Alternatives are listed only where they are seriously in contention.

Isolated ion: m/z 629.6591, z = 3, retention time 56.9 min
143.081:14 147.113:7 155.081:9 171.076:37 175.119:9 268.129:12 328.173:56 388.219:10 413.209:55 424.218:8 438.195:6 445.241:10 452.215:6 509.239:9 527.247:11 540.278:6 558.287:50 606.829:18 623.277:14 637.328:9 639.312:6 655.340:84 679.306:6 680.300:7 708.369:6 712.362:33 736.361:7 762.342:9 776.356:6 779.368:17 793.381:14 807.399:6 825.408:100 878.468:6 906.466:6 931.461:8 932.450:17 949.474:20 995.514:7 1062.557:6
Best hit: VGPP[Oxidation]GPSGNIGLP[Oxidation]GPP[Oxidation]GP[Oxidation]AGK
How sure: moderate, 65%
Could also be: something else (very weak, 35%)
Marked peaks:
143.081 14 int. P[Oxidation]G-CO
147.113 7 y1
155.081 9 int. GP
171.076 37 int. P[Oxidation]G
175.119 9 none
268.129 12 int. GPP[Oxidation]
328.173 56 y7(2+)
388.219 10 y4
413.209 55 y9(2+)
424.218 8 b5
438.195 6 int. P[Oxidation]GPP[Oxidation]G
445.241 10 y5
452.215 6 int. PP[Oxidation]GPS
509.239 9 none
527.247 11 none
540.278 6 none
558.287 50 y6
606.829 18 none
623.277 14 none
637.328 9 none
639.312 6 none
655.340 84 y7
679.306 6 none
680.300 7 none
708.369 6 none
712.362 33 y8
736.361 7 none
762.342 9 b9-NH3
776.356 6 none
779.368 17 b9
793.381 14 none
807.399 6 none
825.408 100 y9
878.468 6 none
906.466 6 none
931.461 8 b11-H2O
932.450 17 b11-NH3
949.474 20 b11
995.514 7 y11
1062.557 6 b12

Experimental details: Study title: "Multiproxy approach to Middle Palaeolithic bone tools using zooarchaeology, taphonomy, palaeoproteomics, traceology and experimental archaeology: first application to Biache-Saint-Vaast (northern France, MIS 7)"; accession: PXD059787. Cleaved with trypsin. Fragmentation type: HCD.